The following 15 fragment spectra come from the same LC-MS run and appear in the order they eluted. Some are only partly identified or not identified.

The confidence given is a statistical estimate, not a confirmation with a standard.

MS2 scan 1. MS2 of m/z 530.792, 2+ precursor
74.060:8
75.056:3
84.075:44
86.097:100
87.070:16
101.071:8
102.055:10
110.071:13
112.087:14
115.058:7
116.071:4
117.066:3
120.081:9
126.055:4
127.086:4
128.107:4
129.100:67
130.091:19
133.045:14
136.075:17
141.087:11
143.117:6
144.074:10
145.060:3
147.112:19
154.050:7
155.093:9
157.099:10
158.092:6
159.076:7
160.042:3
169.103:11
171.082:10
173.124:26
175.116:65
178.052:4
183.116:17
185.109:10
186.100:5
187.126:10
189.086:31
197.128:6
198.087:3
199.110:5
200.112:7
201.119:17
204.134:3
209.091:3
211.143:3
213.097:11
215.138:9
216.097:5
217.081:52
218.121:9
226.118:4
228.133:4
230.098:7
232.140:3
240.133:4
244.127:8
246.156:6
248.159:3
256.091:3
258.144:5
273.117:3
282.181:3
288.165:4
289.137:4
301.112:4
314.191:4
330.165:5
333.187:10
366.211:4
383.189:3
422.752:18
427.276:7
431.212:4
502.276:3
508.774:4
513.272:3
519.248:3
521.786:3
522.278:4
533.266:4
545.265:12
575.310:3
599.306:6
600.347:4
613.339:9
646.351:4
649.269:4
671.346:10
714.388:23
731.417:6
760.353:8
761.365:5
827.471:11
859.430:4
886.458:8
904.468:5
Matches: none found
Neutral mass: 1059.569 Da

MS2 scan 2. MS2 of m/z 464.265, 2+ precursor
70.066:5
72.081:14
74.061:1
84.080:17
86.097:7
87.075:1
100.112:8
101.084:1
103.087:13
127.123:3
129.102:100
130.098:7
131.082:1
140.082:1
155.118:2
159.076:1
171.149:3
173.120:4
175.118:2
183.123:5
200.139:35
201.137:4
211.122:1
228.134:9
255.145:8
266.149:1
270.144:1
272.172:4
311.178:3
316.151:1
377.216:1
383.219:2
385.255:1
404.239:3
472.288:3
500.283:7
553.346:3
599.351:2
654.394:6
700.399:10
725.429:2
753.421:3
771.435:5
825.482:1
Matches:
1) (carb)-AITVDPIR (fair)
2) (carb)-AITVDIPR (speculative)
Two adjacent residues could be the other way round.
Neutral mass: 926.515 Da
Peak labels for the leading candidate:
  70.066 immonium P
  72.081 immonium V
  74.061 immonium T
  86.097 immonium L/I
  175.118 y1
  200.139 a2
  228.134 b2
  316.151 internal-TVD
  385.255 y3
  500.283 y4
  599.351 y5
  700.399 y6
  753.421 b7

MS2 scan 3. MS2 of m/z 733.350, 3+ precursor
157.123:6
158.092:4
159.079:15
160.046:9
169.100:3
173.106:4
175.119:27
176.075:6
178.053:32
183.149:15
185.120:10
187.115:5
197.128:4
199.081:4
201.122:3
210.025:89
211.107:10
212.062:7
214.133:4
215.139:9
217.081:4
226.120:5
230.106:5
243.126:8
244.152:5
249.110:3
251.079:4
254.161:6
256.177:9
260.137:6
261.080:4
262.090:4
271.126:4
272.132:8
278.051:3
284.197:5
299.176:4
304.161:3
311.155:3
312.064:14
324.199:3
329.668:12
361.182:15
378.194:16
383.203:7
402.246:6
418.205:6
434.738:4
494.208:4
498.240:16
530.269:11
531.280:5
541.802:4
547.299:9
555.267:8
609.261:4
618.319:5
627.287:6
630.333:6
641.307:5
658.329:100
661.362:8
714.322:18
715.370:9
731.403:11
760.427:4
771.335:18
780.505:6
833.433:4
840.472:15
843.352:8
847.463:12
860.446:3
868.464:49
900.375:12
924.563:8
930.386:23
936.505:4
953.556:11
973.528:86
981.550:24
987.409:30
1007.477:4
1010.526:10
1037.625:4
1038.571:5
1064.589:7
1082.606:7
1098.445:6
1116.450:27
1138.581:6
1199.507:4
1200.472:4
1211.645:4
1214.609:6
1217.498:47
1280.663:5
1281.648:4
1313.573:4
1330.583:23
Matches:
1) RPEFQPLLTESE(cam)SEHGER (tentative)
2) RPEFQPLLTESESE(cam)HGER (speculative)
The peaks do not settle the modification site.
Neutral mass: 2197.028 Da
Peak labels for the leading candidate:
  158.092 y1-NH3
  175.119 y1
  197.128 internal-LT-H2O
  215.139 internal-LT
  217.081 internal-ES
  226.120 internal-QP
  254.161 b2
  304.161 y2
  329.668 b5 2+
  361.182 y3
  378.194 b6 2+
  383.203 b3
  434.738 b7 2+
  494.208 y8 2+
  498.240 y4
  530.269 b4
  541.802 b9 2+
  609.261 y10 2+
  627.287 y5
  630.333 a5
  641.307 b5-NH3
  658.329 b5
  714.322 y6
  840.472 a7
  868.464 b7
  900.375 y7
  953.556 a8
  981.550 b8
  987.409 y8
  1064.589 b9-H2O
  1082.606 b9
  1098.445 y9-H2O
  1116.450 y9
  1200.472 y10-NH3
  1211.645 b10
  1217.498 y10
  1280.663 b11-H2O
  1281.648 b11-NH3
  1330.583 y11

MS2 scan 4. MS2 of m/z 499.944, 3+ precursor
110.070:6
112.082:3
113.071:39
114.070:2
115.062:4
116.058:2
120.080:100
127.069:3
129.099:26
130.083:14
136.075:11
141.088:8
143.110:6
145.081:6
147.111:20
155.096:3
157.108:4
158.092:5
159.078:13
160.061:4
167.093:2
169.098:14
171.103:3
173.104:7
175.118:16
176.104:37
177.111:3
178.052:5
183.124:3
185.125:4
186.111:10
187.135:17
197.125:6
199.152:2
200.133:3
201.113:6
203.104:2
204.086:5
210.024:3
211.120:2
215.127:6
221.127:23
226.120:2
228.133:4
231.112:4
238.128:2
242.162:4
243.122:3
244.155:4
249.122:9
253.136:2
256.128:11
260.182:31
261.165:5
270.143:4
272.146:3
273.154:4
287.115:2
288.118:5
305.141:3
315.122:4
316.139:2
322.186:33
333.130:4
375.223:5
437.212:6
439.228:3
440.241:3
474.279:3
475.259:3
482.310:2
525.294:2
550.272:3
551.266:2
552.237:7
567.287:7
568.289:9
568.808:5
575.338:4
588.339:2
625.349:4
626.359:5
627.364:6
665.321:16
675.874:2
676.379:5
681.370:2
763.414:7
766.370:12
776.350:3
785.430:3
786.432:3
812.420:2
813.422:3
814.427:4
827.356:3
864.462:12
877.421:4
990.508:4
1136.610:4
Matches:
1) FTISK(cam)TSTTVDLK (fair)
Neutral mass: 1496.810 Da
Peak labels:
  120.080 immonium F
  130.083 y1-NH3
  147.111 y1
  221.127 a2
  231.112 b2-H2O
  249.122 b2
  375.223 y3
  525.294 y9 2+
  568.808 y10 2+
  575.338 y5
  625.349 y11 2+
  675.874 y12 2+
  676.379 y6
  763.414 y7
  864.462 y8
  1136.610 y10

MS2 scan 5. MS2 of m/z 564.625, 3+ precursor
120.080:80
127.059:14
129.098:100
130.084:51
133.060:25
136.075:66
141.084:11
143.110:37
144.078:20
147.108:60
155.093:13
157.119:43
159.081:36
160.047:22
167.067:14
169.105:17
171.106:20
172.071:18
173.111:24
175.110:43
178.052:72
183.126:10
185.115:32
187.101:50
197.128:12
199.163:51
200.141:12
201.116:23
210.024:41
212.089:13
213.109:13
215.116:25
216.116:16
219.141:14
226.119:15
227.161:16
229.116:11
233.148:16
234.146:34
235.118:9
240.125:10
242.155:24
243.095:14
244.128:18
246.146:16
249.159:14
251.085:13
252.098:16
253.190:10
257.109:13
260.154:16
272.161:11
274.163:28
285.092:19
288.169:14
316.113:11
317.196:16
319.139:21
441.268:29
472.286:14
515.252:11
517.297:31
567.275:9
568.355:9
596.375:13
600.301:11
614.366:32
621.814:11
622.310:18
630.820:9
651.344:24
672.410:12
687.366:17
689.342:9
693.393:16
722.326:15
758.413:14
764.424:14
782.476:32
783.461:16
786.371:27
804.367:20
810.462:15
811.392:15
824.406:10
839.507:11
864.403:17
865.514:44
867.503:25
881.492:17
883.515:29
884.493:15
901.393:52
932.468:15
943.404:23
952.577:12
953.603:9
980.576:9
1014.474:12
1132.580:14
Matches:
1) NGFIQSLKDD(cam)PSVSK (fair)
Neutral mass: 1690.853 Da
Peak labels:
  120.080 immonium F
  130.084 y1-NH3
  144.078 a2
  172.071 b2
  234.146 y2
  319.139 b3
  517.297 y5
  621.814 y11-H2O 2+
  622.310 y11-NH3 2+
  630.820 y11 2+
  687.366 y12 2+
  689.342 y6
  804.367 y7
  932.468 y8
  1132.580 y10

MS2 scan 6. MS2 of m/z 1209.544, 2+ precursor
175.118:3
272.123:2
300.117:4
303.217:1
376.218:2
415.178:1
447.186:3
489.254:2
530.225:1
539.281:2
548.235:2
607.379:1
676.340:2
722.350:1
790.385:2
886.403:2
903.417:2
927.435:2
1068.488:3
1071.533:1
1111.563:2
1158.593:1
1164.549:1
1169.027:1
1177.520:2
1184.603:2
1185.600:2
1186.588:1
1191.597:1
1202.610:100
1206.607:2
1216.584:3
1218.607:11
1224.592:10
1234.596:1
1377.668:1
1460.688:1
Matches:
1) (fo)-GDVFTC(cam)SVM(ox)HEALHNHYTQK (speculative)
Neutral mass: 2417.073 Da
Peak labels:
  272.123 a3
  300.117 b3
  376.218 y3
  447.186 b4
  530.225 b5-H2O
  539.281 y4
  548.235 b5
  676.340 y5
  790.385 y6
  927.435 y7
  1111.563 y9
  1377.668 y11

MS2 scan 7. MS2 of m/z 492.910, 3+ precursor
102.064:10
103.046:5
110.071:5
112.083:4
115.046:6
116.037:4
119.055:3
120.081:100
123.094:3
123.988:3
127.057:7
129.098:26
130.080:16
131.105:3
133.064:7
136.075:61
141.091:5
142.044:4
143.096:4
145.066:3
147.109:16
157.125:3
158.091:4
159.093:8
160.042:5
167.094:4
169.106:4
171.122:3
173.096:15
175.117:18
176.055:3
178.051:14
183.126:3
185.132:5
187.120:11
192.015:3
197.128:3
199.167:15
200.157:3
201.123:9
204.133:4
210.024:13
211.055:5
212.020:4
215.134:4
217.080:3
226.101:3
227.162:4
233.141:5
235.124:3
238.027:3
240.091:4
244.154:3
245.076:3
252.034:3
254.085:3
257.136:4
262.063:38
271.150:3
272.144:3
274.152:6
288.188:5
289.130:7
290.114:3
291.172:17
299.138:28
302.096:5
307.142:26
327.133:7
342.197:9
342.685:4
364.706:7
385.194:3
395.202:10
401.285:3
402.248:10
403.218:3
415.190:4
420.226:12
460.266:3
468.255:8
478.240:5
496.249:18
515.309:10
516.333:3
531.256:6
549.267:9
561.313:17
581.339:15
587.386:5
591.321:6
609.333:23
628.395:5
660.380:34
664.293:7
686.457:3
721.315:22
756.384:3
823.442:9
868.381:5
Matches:
1) (cam)-SLHTLFGDELC(cam)K (tentative)
2) SLH(cam)TLFGDELC(cam)K (tentative)
The peaks do not settle the modification site.
Neutral mass: 1475.708 Da
Peak labels for the leading candidate:
  110.071 immonium H
  120.081 immonium F
  289.130 y2-H2O
  290.114 y2-NH3
  302.096 internal-GDE
  307.142 y2
  395.202 b3
  420.226 y3
  468.255 a4
  478.240 b4-H2O
  496.249 b4
  531.256 y4-H2O
  549.267 y4
  581.339 a5
  591.321 b5-H2O
  609.333 b5
  664.293 y5
  721.315 y6
  868.381 y7

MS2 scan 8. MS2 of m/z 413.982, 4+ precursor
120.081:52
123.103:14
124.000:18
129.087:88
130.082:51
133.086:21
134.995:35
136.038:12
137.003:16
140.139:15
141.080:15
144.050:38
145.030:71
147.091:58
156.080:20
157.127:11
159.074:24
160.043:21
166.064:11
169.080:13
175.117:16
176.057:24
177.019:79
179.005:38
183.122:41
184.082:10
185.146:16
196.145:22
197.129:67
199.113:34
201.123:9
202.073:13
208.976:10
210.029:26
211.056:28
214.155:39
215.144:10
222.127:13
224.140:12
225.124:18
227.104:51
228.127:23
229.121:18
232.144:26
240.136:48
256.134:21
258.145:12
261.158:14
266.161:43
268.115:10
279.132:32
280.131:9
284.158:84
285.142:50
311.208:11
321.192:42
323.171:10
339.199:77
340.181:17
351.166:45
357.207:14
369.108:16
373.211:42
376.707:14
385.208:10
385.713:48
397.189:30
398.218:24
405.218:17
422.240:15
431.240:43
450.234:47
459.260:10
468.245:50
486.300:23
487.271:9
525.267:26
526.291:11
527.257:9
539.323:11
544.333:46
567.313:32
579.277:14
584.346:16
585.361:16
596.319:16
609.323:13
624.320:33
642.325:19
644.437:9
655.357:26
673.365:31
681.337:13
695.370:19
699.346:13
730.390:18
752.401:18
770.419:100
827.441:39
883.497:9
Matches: no confident match
Neutral mass: 1651.899 Da

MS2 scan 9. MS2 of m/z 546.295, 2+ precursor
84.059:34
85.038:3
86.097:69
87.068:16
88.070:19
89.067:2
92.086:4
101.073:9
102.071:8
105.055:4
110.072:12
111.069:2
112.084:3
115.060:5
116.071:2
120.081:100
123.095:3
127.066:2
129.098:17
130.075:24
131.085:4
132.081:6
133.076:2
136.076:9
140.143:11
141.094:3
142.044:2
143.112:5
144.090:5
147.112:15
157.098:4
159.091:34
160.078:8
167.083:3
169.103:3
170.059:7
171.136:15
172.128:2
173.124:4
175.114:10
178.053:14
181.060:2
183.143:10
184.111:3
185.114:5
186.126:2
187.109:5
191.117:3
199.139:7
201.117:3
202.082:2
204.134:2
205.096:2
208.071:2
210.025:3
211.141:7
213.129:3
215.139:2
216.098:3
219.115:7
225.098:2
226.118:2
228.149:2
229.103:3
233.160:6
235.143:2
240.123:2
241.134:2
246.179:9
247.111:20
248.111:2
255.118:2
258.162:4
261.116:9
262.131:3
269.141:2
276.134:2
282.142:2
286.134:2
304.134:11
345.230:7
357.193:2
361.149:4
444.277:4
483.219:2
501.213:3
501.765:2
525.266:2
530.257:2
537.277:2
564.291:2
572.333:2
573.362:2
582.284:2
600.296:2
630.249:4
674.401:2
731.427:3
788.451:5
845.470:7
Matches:
1) (fo)-AFGGGTEVVVK (fair)
Neutral mass: 1090.575 Da
Peak labels:
  120.081 immonium F
  147.112 y1
  216.098 internal-GGT
  219.115 a2
  246.179 y2
  247.111 b2
  276.134 a3
  304.134 b3
  361.149 b4
  501.213 b6-H2O
  537.277 precursor-H2O 2+
  573.362 y5
  630.249 b7-H2O
  674.401 y6
  731.427 y7
  788.451 y8
  845.470 y9

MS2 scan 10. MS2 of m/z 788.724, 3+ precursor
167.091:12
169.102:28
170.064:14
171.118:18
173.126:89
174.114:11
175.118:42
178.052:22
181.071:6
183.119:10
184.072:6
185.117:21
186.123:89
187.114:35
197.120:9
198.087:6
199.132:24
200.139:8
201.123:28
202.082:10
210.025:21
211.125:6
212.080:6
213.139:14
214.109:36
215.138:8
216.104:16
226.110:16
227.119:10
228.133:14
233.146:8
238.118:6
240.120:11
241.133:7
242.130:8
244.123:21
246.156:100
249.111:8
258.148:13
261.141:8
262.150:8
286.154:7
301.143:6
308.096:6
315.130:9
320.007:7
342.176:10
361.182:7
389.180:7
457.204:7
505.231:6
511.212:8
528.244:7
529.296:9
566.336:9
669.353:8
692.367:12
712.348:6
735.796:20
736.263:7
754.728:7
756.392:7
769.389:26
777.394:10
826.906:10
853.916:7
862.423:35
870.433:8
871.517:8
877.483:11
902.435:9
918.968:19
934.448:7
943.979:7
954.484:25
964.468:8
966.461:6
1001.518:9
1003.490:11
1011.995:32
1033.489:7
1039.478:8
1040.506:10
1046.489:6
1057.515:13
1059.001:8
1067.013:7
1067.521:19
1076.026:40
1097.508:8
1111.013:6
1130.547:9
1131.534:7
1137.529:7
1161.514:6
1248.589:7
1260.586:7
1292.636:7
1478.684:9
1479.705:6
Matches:
1) NVQDAIADAEQRGE(cam)HALKDAR (speculative)
2) NVQDAIADAEQRGEH(cam)ALKDAR (speculative)
3) NVQDAIADAEQRGEHALK(cam)DAR (speculative)
The peaks do not settle the modification site.
Neutral mass: 2363.150 Da
Peak labels for the leading candidate:
  175.118 y1
  186.123 a2
  246.156 y2
  315.130 internal-QDA
  342.176 b3
  361.182 y3
  457.204 b4
  511.212 b5-NH3
  528.244 b5
  669.353 y11 2+
  769.389 y13 2+
  826.906 y14 2+
  853.916 y15-NH3 2+
  862.423 y15 2+
  918.968 y16 2+
  954.484 y17 2+
  1003.490 y18-NH3 2+
  1011.995 y18 2+
  1067.013 y19-H2O 2+
  1067.521 y19-NH3 2+
  1076.026 y19 2+

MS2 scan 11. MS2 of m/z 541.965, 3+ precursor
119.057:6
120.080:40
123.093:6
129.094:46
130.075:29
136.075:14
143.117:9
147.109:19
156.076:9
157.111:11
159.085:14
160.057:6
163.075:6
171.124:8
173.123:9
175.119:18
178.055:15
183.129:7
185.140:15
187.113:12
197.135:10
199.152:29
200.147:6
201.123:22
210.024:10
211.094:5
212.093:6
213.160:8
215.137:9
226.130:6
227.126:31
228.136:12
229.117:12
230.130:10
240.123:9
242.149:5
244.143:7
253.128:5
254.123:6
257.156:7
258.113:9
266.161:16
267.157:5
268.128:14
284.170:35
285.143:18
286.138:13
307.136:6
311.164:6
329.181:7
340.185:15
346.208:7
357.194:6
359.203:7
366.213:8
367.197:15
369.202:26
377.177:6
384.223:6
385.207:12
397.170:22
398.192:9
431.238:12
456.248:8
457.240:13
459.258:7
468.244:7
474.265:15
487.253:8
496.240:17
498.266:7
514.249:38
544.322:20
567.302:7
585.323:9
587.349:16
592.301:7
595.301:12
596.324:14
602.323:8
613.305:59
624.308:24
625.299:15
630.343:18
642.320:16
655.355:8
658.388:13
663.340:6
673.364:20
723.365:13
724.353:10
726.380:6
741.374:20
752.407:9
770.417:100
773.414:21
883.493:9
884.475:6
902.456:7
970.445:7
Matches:
1) (fo)-EKVEVQLPELFHK (good)
Molecular formula: C75H118N18O22
Neutral mass: 1622.873 Da
Peak labels:
  120.080 immonium F
  266.161 y2-H2O
  268.128 b2-H2O
  284.170 y2
  286.138 b2
  340.185 internal-LPE
  367.197 b3-H2O
  385.207 b3
  431.238 y3
  468.244 internal-QLPE
  487.253 internal-PELF
  496.240 b4-H2O
  514.249 b4
  544.322 y4
  595.301 b5-H2O
  624.308 internal-PELFH
  655.355 y5-H2O
  673.364 y5
  723.365 b6-H2O
  724.353 b6-NH3
  741.374 b6
  752.407 y6-H2O
  770.417 y6
  883.493 y7

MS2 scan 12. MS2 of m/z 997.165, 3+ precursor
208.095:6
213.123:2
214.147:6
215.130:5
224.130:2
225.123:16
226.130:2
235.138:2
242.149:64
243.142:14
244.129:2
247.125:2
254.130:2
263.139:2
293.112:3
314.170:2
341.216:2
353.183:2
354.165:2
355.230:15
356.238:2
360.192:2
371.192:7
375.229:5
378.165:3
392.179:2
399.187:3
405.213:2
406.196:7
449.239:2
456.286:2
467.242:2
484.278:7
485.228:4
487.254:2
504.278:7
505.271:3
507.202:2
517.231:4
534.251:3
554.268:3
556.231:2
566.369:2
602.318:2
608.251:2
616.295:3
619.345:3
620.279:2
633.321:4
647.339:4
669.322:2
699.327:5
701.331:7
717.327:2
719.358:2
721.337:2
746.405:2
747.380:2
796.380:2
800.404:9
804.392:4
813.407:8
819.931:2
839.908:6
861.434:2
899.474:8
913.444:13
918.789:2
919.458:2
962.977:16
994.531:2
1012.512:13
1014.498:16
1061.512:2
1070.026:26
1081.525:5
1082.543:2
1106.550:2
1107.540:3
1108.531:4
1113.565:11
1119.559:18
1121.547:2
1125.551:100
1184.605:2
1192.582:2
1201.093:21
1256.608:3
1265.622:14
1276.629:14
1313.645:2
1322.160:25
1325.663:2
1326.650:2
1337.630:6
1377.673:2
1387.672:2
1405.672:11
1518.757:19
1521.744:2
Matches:
1) LQLEYVDVVFANRPD(cam)PNTPMEETVR (speculative)
Neutral mass: 2988.473 Da
Peak labels:
  225.123 b2-NH3
  242.149 b2
  244.129 y4-NH3 2+
  314.170 internal-VDV
  353.183 internal-QLE-H2O
  355.230 b3
  371.192 internal-QLE
  375.229 y3
  378.165 internal-YVD
  392.179 internal-EYV
  406.196 internal-LEY
  467.242 b4-NH3
  484.278 b4
  487.254 y4-NH3
  504.278 y4
  534.251 internal-QLEY
  616.295 y5-NH3
  619.345 a5
  633.321 y5
  647.339 b5
  746.405 b6
  861.434 b7
  1014.498 b17 2+
  1113.565 b19 2+

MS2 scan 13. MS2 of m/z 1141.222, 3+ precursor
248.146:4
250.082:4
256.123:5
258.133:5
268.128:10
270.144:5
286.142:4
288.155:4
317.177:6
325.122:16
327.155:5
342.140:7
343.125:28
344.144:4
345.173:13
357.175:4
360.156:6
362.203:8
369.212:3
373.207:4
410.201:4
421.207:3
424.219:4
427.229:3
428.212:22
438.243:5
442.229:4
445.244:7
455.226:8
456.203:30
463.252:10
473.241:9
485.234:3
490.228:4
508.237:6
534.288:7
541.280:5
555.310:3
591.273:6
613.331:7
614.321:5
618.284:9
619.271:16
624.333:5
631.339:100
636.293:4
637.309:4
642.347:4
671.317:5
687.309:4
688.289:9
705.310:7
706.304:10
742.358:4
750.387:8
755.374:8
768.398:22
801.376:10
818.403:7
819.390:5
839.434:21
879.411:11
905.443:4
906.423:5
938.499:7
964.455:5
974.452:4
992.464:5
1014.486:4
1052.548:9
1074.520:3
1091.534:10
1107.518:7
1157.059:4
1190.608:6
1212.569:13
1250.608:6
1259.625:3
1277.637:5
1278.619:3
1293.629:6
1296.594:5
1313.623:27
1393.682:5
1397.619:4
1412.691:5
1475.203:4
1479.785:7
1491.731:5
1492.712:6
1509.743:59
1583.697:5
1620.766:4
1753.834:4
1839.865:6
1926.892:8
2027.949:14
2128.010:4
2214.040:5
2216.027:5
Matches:
1) QSSGLYSLSSVVSVTSS(fo)SQPVTC(cam)NVAHPATNTK (tentative)
2) QSSGLYSLSSVVSVTSSS(fo)QPVTC(cam)NVAHPATNTK (tentative)
The peaks do not settle the modification site.
Neutral mass: 3420.644 Da
Peak labels for the leading candidate:
  270.144 internal-PAT
  288.155 internal-SLS
  342.140 b4-H2O
  343.125 b4-NH3
  345.173 y3-NH3
  360.156 b4
  362.203 y3
  373.207 internal-SSVV
  421.207 internal-SGLY
  445.244 y4-H2O
  455.226 b5-H2O
  456.203 b5-NH3
  463.252 y4
  473.241 b5
  485.234 internal-PATNT
  534.288 y5
  613.331 y6-H2O
  614.321 y6-NH3
  618.284 b6-H2O
  619.271 b6-NH3
  631.339 y6
  636.293 b6
  671.317 internal-PVTC(cam)NV
  705.310 b7-H2O
  706.304 b7-NH3
  750.387 y7-H2O
  755.374 y14 2+
  768.398 y7
  818.403 b8-H2O
  819.390 b8-NH3
  839.434 y8
  905.443 b9-H2O
  906.423 b9-NH3
  938.499 y9
  992.464 b10-H2O
  1014.486 y19 2+
  1052.548 y10
  1091.534 b11-H2O
  1107.518 y21 2+
  1157.059 y22 2+
  1190.608 b12-H2O
  1212.569 y11
  1277.637 b13-H2O
  1278.619 b13-NH3
  1293.629 y25 2+
  1296.594 y12-NH3
  1313.623 y12
  1393.682 y27 2+
  1412.691 y13
  1475.203 y28 2+
  1491.731 y14-H2O
  1492.712 y14-NH3
  1509.743 y14
  1620.766 y15-NH3
  1839.865 y17
  1926.892 y18
  2027.949 y19
  2214.040 y21

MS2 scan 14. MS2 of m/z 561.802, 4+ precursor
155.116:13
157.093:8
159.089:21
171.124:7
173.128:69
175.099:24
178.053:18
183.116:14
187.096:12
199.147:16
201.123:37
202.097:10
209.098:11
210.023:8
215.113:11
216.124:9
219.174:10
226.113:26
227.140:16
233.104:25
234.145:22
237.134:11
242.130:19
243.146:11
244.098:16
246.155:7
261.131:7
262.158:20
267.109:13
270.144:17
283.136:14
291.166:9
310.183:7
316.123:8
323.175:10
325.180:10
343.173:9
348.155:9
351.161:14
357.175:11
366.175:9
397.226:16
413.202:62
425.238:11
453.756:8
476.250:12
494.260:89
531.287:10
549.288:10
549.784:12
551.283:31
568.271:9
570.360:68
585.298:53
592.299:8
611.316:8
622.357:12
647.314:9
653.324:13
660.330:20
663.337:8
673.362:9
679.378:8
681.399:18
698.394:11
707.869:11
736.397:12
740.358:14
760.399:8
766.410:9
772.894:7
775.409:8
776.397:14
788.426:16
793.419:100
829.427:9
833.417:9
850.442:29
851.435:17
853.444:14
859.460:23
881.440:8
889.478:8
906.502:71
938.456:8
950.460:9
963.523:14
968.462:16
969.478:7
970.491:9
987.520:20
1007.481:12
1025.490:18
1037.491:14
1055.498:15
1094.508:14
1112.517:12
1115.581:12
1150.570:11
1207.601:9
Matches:
1) LSSSIVHEID(cam)SILGNKPYSK (speculative)
2) LSSSIVHE(cam)IDSILGNKPYSK (speculative)
3) LSSSIVH(cam)EIDSILGNKPYSK (speculative)
The peaks do not settle the modification site.
Neutral mass: 2243.179 Da
Peak labels for the leading candidate:
  173.128 a2
  201.123 b2
  234.145 y2
  270.144 b3-H2O
  348.155 internal-PYS
  357.175 b4-H2O
  366.175 internal-VHE
  453.756 y8 2+
  476.250 y4-H2O
  494.260 y4
  622.357 y5
  736.397 y6
  775.409 y7-H2O
  776.397 y7-NH3
  793.419 y7
  829.427 y14 2+
  853.444 b8
  889.478 y8-NH3
  906.502 y8
  1207.601 b11-H2O

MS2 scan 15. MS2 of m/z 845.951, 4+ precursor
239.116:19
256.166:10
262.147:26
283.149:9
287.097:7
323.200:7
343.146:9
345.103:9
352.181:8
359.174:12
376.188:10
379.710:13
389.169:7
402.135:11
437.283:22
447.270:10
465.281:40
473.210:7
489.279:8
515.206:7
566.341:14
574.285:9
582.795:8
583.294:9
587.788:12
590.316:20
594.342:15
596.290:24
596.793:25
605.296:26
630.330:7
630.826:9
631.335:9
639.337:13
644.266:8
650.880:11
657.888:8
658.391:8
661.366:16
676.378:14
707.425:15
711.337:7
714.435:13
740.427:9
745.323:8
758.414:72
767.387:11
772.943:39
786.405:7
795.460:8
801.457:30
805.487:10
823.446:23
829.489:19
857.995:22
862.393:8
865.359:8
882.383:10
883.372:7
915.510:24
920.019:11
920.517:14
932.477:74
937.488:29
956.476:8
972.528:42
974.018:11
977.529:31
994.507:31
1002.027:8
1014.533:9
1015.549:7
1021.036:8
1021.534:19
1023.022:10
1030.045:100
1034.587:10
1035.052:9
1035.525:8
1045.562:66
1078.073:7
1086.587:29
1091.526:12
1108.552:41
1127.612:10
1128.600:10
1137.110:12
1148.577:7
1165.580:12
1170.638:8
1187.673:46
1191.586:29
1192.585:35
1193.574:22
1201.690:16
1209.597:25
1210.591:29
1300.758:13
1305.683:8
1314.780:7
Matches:
1) IITHPNFNGNTLDNDIM(ox)LIKLSSPARLNSR (fair)
Neutral mass: 3379.775 Da
Peak labels:
  262.147 y2
  323.200 y5 2+
  345.103 internal-DND
  359.174 y3-NH3
  376.188 y3
  437.283 a4
  447.270 b4-H2O
  465.281 b4
  473.210 internal-PNFN
  489.279 y4
  596.290 b11-H2O 2+
  596.793 b11-NH3 2+
  605.296 b11 2+
  676.378 b6
  758.414 y20 3+
  767.387 b14-H2O 2+
  795.460 y7-H2O
  801.457 y14 2+
  823.446 b7
  857.995 y15 2+
  915.510 y16 2+
  937.488 b8
  972.528 y17 2+
  994.507 b9
  1021.036 y18-H2O 2+
  1021.534 y18-NH3 2+
  1030.045 y18 2+
  1078.073 y19-NH3 2+
  1086.587 y19 2+
  1091.526 b10-NH3
  1108.552 b10
  1128.600 y20-NH3 2+
  1137.110 y20 2+
  1191.586 b11-H2O
  1192.585 b11-NH3
  1209.597 b11
  1210.591 b11 isotope

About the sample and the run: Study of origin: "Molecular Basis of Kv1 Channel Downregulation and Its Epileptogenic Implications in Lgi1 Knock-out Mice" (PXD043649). This one is from Mus musculus. Experimental condition: extract: anti-Kv1.2 immunoprecipitate (CHAPS-solubilised). The enzyme used for digestion was trypsin. MS/MS acquired on Q Exactive.